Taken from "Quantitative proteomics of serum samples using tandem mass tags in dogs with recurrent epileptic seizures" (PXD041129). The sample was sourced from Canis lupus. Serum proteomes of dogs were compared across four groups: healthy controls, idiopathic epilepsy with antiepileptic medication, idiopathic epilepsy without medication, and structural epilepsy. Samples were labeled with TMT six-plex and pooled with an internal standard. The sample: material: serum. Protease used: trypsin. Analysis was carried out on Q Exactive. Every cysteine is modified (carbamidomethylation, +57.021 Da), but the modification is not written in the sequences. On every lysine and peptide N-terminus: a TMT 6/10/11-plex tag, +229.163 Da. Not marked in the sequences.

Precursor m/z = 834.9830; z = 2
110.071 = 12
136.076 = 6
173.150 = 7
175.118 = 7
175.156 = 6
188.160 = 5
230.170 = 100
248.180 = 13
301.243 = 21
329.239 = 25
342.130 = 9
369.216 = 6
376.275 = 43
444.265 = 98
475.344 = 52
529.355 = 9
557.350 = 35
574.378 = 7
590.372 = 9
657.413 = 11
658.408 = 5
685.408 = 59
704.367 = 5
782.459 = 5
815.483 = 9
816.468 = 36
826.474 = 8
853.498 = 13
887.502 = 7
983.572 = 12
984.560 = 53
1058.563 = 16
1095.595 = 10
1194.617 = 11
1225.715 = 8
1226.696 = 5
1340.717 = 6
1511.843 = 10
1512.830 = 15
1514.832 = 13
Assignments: 376.28 = y1 | 475.34 = y2 | 590.37 = y3 | 816.47 = y5 | 887.50 = y6 | 984.56 = y7 | 1340.72 = y10 | 329.24 = b1 | 444.27 = b2 | 557.35 = b3 | 685.41 = b4 | 782.46 = b5 | 853.50 = b6 | 1194.62 = b9 | 1095.60 = y8-NH3 | 301.24 = a1 | 529.36 = a3 | 657.41 = a4 | 826.47 = parent-NH3++ | 342.13 = int. PEN(+0.98) | 230.17 = whole tag
First choice: VDIQPAPEN(+0.98)VK, very strong
Modified residues: deamidation on N9
Mass error: +0.9 ppm
Bonds covered: 9 of 10
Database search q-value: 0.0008
Protein's organism: Canis lupus
Measured neutral mass: 1667.951 Da
Order not fixed by the main ion series: P7-E8